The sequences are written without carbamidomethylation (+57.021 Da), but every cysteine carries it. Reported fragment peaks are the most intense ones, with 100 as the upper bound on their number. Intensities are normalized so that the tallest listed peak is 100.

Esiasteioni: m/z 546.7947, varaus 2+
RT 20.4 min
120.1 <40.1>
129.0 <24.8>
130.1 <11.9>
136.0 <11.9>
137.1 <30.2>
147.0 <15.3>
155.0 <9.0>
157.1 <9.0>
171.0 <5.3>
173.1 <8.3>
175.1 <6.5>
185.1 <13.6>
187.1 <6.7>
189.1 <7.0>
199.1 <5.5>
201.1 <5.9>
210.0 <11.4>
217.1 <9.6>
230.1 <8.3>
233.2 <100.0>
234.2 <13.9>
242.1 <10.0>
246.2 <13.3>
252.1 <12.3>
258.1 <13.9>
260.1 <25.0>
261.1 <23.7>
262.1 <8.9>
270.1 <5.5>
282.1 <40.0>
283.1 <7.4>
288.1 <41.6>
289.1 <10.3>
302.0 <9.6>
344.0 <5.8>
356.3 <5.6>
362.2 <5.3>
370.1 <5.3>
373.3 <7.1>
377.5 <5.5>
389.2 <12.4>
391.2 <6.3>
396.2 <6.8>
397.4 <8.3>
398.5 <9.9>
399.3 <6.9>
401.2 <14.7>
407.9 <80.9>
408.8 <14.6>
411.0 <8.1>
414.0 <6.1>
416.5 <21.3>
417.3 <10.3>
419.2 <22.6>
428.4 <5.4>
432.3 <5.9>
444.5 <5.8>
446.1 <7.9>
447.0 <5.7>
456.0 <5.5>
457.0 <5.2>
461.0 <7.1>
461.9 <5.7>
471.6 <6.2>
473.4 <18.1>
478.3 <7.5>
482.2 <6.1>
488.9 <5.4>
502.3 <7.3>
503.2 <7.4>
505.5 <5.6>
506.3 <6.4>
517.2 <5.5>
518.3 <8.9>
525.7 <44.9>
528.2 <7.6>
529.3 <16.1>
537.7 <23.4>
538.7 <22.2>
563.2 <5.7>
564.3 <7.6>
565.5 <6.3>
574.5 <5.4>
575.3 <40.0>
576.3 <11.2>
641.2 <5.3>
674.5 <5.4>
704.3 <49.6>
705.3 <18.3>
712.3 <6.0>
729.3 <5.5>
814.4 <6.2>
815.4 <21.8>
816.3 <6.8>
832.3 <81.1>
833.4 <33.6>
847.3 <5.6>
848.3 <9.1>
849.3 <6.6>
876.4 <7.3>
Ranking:
#1 FIQEGVHPR(+10.01) (99%)
PTMs: a heavy SILAC label on R9 | Calculated mass: 1091.5751 Da | Intensity explained: 41% | Organism: Saccharomyces cerevisiae | Observed mass: 1091.575 Da
What each peak is:
ion	m/z
y1+	185.1
y2+	282.1
y3+	419.2
y5+	575.3
y5++	288.1
y6+	704.3
y7+	832.3
y8++	473.4
b2+	261.1
b3+	389.2
b6+	674.5
y3-H2O+	401.2
y7-H2O+	814.4
y7-NH3+	815.4
a2+	233.2
y4+ or b4+	518.3
p-H2O++	537.7
y5+ iso1	576.3
y6+ iso1	705.3
y7-NH3+ iso1	816.3
y7+ iso1	833.4

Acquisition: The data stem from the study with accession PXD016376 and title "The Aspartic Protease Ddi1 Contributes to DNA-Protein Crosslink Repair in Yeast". Organism: Saccharomyces cerevisiae. Recorded for this sample: material: chromatin fraction. Proteins were proteolysed with trypsin. Instrument used: Orbitrap Fusion. Fragmentation used: HCD. Expect fragment mass errors of up to 0.5 m/z.